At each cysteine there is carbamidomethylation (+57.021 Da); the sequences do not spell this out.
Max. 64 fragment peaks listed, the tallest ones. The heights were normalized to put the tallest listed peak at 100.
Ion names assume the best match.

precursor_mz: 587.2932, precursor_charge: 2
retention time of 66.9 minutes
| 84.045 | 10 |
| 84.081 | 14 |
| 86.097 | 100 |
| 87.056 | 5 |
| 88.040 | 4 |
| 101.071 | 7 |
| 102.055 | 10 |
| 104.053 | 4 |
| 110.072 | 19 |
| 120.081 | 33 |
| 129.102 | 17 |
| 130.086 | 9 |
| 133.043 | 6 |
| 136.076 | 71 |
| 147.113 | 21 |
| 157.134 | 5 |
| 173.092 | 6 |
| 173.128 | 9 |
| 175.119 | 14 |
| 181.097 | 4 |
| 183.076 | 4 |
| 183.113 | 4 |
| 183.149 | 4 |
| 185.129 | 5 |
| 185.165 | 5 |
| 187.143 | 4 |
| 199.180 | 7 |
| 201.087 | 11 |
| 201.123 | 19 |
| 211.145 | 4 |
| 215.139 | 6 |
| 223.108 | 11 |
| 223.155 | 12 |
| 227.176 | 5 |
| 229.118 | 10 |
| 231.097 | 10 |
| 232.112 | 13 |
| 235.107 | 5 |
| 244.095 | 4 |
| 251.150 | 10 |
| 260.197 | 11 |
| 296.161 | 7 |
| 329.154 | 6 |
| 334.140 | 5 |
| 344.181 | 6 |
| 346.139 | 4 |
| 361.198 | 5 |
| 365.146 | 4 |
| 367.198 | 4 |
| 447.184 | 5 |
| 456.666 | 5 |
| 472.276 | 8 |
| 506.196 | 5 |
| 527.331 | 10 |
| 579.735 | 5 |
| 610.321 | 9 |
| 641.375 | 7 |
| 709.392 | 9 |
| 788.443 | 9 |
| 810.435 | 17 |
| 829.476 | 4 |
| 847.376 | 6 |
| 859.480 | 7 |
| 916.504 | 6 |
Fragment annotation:
m/z 147.113: y1 +K
m/z 610.321: y5
m/z 709.392: y6 +V
m/z 810.435: y7 +T
m/z 201.087: b2 +(+42.01)-AS
m/z 129.102: y1-H2O
m/z 130.086: y1-NH3
m/z 183.076: b2-H2O
m/z 346.139: b3-H2O
m/z 447.184: b4-H2O
m/z 173.092: a2
m/z 365.146: internal SNY
m/z 84.081: imm(K-NH3)
m/z 87.056: imm(N)
m/z 136.076: imm(Y)
Sequence: (+42.01)-ASYTVSNYVK
Assignment confidence: firm, 99%
PTMs: acetylation on the N-terminus; Elemental formula: C53H80N12O18; Precursor error: +0.4 ppm; Intensity explained: 30%; Backbone bonds with an ion: 5 of 9; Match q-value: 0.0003; Organism: Giardia intestinalis; Residues the ladder does not order: A1-S2, S6-V9

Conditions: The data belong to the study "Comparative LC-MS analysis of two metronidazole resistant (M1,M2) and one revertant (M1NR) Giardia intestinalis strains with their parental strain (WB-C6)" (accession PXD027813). The sample comes from Giardia lamblia ATCC 50803. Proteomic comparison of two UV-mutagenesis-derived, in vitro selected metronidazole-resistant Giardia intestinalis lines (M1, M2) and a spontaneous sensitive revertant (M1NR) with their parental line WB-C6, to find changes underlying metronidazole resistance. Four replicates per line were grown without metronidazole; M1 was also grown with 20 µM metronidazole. Digested with trypsin. Instrument: Q Exactive Plus; fragmentation: HCD.